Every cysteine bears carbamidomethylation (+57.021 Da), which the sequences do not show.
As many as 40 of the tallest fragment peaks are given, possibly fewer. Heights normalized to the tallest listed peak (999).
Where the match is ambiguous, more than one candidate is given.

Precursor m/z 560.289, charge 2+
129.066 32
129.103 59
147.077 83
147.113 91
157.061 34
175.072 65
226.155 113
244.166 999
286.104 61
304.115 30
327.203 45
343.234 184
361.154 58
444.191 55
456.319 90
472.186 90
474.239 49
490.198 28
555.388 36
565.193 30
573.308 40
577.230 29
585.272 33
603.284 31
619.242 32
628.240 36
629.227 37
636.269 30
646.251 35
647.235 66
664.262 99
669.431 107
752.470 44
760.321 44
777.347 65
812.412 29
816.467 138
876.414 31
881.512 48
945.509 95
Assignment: SSEM(+15.99)NVLVPK (prob. 99%)
PTMs: oxidation on M4 | Theoretical neutral mass: 1118.5642 Da | Intensity explained: 87% | Bonds covered: 8 of 9 | Precursor neutral mass: 1118.563 Da | Residues the ladder does not order: none
Labelled peaks:
y2	244.166
y3	343.234
y7	816.467
y2-H2O	226.155
y6	669.431
b6	664.262
y8	945.509
y1	147.113
y4	456.319
a2	147.077
b6-NH3	647.235
b2	175.072
b7	777.347
b3-H2O	286.104
y1-H2O	129.103
int M(+15.99)NV	361.154
int M(+15.99)NVL	474.239
y8-CH4SO	881.512
int NVL	327.203
b7-NH3	760.321
y7-CH4SO	752.470
y5	555.388
b6-H2O	646.251
b2-H2O	157.061
b8	876.414
b3	304.115
a6	636.269
b5	565.193
b8-CH4SO	812.412
int EM(+15.99)NV	490.198

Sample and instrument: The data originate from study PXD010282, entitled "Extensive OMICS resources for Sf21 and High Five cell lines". The study covers Spodoptera frugiperda and Trichoplusia ni. Sample conditions: strain: High Five; material: cells; extract: tryptic peptides, high pH reversed-phase prefractionated; method: MaxQuant Andromeda peak list, HCD FTMS. Digested with trypsin. Where isotope peaks gave a fragment's charge, it was converted to its singly charged m/z.